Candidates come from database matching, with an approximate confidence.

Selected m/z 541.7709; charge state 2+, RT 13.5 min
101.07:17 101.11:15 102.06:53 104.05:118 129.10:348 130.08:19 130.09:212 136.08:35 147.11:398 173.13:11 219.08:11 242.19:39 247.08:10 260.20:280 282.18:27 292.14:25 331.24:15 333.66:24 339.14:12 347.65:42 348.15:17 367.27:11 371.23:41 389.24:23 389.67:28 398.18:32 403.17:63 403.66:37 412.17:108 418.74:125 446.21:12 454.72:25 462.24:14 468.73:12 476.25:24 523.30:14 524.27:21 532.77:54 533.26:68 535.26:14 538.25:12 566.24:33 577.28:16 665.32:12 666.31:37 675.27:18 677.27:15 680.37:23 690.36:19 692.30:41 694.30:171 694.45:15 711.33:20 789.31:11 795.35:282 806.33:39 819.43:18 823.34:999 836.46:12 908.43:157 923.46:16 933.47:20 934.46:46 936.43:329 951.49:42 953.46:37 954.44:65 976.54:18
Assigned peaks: b6 at 823.34, y1 at 147.11, y1-H2O at 129.10, b7 at 936.43, a6 at 795.35, y2 at 260.20, y1-NH3 at 130.09, b5 at 694.30, a7 at 908.43, y6 2+ at 418.74, imm. M at 104.05, b6 2+ at 412.17, p-NH3 2+ at 533.26, b3 at 403.17, p-H2O 2+ at 532.77, imm. E at 102.06, y7-NH3 at 934.46, b5 2+ at 347.65, y7 at 951.49, y3-H2O at 371.23, y2-H2O at 242.19, b6-NH3 at 806.33, b6-NH3 2+ at 403.66, a5 at 666.31, imm. Y at 136.08, b4 at 566.24, y7 2+ at 476.25, y5 at 680.37, y3 at 389.24, y7-H2O at 933.47, y6-NH3 at 819.43, imm. Q at 101.07, RYQE internal at 577.28, imm. K at 101.11, b5-NH3 at 677.27, y6 at 836.46, b5-NH3 2+ at 339.14, a4 at 538.25, a2 at 219.08, b2 at 247.08
Interpretation: MDRYQELK
Probability: 99%
Molecular formula: C46H75N13O15S | Precursor mass error: +4.3 ppm | Intensity explained: 88% | Backbone bonds with an ion: 7 of 7 | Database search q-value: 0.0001 | Residues whose order the peaks leave open: none

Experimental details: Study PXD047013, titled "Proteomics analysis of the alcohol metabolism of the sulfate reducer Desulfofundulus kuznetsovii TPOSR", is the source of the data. Species of origin: Desulfofundulus sp. TPOSR. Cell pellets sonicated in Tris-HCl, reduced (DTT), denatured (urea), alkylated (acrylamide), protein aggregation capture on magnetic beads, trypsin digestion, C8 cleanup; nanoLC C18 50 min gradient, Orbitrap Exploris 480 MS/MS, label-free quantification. Recorded for this sample: strain: TPOSR (DSM 110707); genome: GCF_011393055.1; material: cells; treatment: lactate (20 mM) as electron donor; time: mid-exponential phase. The digestion used trypsin. Spectra were recorded on Orbitrap Exploris 480 using HCD fragmentation.